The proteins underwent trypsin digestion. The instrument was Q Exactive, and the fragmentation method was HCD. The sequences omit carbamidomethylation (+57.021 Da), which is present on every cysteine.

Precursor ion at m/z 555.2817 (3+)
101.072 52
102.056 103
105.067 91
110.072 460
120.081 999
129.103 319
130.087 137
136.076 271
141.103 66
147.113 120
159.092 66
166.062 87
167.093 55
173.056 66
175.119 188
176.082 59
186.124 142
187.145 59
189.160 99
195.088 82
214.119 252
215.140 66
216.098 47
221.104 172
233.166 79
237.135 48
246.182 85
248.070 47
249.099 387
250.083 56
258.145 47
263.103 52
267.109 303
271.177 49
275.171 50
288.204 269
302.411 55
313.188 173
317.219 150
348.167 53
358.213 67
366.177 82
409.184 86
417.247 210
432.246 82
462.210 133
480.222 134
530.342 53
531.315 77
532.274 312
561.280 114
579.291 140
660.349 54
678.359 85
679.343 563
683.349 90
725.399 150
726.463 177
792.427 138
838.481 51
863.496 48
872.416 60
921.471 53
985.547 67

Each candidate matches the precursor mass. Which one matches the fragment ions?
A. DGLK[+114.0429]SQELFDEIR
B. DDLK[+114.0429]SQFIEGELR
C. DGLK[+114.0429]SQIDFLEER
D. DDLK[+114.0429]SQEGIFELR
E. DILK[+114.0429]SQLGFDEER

Answer: A
How many b and y ions match? 9 for A, 3 for B, 3 for C, 3 for D and 1 for E.

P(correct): 99%
Fragment ions: 120.081 (imm(F)); 679.343 (y_5); 532.274 (y_4); 288.204 (y_2); 417.247 (y_3); 175.119 (y_1); 792.427 (y_6); 102.056 (imm(E)); 173.056 (b_2); 872.416 (b_7); 921.471 (y_7); 101.072 (imm(Q)); 271.177 (y_2-17); 258.145 (a_3)